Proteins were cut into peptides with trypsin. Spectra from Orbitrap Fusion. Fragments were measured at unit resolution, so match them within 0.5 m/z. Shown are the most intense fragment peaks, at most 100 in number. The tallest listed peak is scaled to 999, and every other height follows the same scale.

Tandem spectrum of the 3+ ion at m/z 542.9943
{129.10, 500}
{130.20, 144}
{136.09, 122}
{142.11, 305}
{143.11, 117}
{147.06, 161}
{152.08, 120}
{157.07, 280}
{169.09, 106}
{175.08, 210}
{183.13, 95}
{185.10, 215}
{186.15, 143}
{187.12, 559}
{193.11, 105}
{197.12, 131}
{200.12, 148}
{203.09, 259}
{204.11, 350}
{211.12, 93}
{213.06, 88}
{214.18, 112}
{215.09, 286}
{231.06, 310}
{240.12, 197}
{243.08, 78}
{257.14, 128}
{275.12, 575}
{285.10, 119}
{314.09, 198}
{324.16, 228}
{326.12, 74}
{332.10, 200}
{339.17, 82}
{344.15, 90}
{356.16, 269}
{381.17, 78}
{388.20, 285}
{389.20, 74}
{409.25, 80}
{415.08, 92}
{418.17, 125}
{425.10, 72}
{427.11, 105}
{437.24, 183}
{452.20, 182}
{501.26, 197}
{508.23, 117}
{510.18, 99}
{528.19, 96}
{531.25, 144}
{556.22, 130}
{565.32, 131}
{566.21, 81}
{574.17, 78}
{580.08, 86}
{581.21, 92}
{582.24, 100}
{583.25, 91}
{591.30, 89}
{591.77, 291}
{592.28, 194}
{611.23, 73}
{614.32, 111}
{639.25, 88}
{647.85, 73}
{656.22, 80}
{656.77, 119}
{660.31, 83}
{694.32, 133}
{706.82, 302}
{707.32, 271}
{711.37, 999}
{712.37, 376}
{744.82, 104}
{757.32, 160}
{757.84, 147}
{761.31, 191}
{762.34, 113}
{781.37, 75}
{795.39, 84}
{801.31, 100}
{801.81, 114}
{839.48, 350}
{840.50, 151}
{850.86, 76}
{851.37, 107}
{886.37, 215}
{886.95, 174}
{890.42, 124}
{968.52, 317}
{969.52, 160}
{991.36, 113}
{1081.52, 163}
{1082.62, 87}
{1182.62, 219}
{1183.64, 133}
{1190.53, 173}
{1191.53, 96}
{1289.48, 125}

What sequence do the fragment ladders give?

Precursor at m/z 542.9943 and 3+, hence neutral mass 1625.961 Da.

The y-ion series, read from the C-terminus, with a start of 19.018 (water plus a proton):
y1 147.06: +128.04 = K/Q
y2 204.11: +57.05 = G
y3 275.12: +71.01 = A
y4 388.20: +113.08 = L/I
y5 501.26: +113.06 = L/I
y6 614.32: +113.06 = L/I
y7 711.37: +97.05 = P
y8 839.48: +128.11 = K/Q
y9 968.52: +129.04 = E
y11 1182.62: +214.10 = a gap that may be D + V, or L/I + T (this step gives no order)
Subtract the last y ion from the whole peptide (MH+): 444.35 = an unread stretch

These steps get as far as {444.35}{214.10}E(K/Q)PLLLAG(K/Q), leaving the gaps open. Any L could be I.

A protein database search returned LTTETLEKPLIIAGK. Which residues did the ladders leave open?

LTTE weighs 444.222, for the gap of 444.35.
TL weighs 214.132, for the gap of 214.10.
Its calculated mass is 1625.960 Da, and the precursor gives 1625.961.

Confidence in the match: confident, 99%
Annotated peaks:
m/z 147.06: y1
m/z 204.11: y2
m/z 275.12: y3
m/z 388.20: y4
m/z 501.26: y5
m/z 614.32: y6
m/z 711.37: y7
m/z 356.16: y7++
m/z 839.48: y8
m/z 968.52: y9
m/z 1182.62: y11
m/z 591.77: y11++
m/z 706.82: y13++
m/z 757.32: y14++
m/z 215.09: b2
m/z 129.10: y1-H2O
m/z 257.14: y3-H2O
m/z 427.11: b4-H2O
m/z 528.19: b5-H2O
m/z 611.23: b11-H2O++
m/z 187.12: a2
m/z 389.20: y4 M+1
m/z 840.50: y8 M+1
m/z 969.52: y9 M+1
m/z 1183.64: y11 M+1